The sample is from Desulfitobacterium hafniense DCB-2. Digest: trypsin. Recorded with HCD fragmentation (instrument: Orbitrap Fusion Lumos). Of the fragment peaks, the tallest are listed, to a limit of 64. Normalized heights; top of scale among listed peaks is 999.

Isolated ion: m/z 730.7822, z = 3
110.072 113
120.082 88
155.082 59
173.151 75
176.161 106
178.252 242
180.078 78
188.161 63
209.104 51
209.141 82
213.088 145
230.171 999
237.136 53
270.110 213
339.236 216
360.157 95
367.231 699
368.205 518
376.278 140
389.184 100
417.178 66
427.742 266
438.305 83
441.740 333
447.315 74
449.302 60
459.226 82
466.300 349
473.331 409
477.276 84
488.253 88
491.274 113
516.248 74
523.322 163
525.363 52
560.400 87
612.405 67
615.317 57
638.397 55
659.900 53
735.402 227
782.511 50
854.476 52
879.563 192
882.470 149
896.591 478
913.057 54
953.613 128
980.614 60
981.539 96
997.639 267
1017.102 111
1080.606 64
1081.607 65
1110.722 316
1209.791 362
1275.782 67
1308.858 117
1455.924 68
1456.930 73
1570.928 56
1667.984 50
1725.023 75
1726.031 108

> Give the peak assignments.
* 376.28 = y(1)
* 473.33 = y(2)
* 896.59 = y(6)
* 997.64 = y(7)
* 1110.72 = y(8)
* 1209.79 = y(9)
* 1308.86 = y(10)
* 1455.92 = y(11)
* 1725.02 = y(14)
* 367.23 = b(1)
* 466.30 = b(2)
* 523.32 = b(3)
* 735.40 = b(5)
* 368.21 = b(5)^2+
* 882.47 = b(6)
* 441.74 = b(6)^2+
* 981.54 = b(7)
* 491.27 = b(7)^2+
* 1080.61 = b(8)
* 612.41 = y(3)-NH3
* 782.51 = y(5)-NH3
* 879.56 = y(6)-NH3
* 980.61 = y(7)-NH3
* 339.24 = a(1)
* 438.31 = a(2)
* 854.48 = a(6)
* 155.08 = int(GP)
* 213.09 = int(PD)
* 270.11 = int(GPD)
* 360.16 = int(PDF)
* 417.18 = int(GPDF)
* 459.23 = int(PDFV)
* 110.07 = H immonium
* 120.08 = F immonium
* 230.17 = cleaved tag
* 1081.61 = b(8) iso1
* 1456.93 = y(11) iso1
* 1726.03 = y(14) iso1

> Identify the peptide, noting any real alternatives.
[TMT6plex]-HVGPDFVVITPGIRPK[TMT6plex] - almost certain

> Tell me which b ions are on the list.
b1, b2, b3, b5, b6, b7 and b8.

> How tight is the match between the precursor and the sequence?
The mass error is +7.2 ppm, as the calculated m/z is 730.7770.